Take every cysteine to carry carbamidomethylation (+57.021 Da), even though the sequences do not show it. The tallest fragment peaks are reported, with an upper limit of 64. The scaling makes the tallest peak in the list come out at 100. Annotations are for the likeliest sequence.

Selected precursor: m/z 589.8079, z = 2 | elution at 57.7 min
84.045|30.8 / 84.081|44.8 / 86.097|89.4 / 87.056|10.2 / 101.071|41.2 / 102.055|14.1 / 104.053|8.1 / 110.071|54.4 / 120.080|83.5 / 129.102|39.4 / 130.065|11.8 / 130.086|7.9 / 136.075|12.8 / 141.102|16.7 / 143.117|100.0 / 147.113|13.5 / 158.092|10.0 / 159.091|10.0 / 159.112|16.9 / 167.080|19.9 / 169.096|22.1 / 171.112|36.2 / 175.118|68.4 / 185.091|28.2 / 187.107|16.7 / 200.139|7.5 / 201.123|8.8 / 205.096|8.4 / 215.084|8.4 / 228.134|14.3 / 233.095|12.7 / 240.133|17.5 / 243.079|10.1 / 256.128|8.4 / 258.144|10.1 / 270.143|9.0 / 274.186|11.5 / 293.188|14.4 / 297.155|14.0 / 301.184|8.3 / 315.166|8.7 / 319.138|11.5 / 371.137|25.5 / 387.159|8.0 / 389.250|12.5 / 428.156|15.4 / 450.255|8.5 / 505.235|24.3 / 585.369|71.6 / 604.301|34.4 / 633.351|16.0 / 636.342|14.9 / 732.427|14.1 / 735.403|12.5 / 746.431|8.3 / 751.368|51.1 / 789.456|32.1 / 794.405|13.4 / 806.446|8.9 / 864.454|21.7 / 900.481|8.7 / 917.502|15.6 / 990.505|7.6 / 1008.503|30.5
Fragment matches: 175.12 y1 +R | 505.24 y4 +TND | 604.30 y5 +V | 751.37 y6 +F | 864.45 y7 +L | 1008.50 y9 +GS | 171.11 b2 +GI | 228.13 b3 +G | 315.17 b4 +S | 158.09 y1-NH3 | 387.16 y3-NH3 | 990.51 y9-H2O | 297.16 b4-H2O | 143.12 a2 | 200.14 a3 | 201.12 int(SL) | 240.13 int(IGS-H2O) | 258.14 int(IGS) | 86.10 immonium L/I | 87.06 immonium N | 120.08 immonium F
First choice: GIGSLFVTNDR
Confidence in the match: 99%
Mods: none | Formula: C51H83N15O17 | Calculated monoisotopic mass: 1177.6091 Da | Error: -6.7 ppm | Explained intensity: 45% | Cleavages seen: 7 of 10 | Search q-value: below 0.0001 | Protein: CBS domain-containing protein (NITMOv2_1775, A0A0K2GB69) | Location: 34-44 | Observed mass: 1177.601 Da | Order taken from the database: G1-I2, T8-D10

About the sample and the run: The sample is from Nitrospira moscoviensis. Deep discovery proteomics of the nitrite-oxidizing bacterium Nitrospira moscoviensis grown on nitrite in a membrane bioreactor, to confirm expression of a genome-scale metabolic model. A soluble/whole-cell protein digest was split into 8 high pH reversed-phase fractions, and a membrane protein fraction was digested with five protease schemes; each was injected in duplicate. Sample details: run type: fraction series; strain: M-1; genome: NZ_CP011801.1; material: cells; medium: NOB mineral salts medium with nitrite; setting: membrane bioreactor, steady state; extract: soluble protein fraction, high pH reversed-phase fractionated; fraction: high pH fraction 8. Digestion protease: trypsin. Acquired on Q Exactive.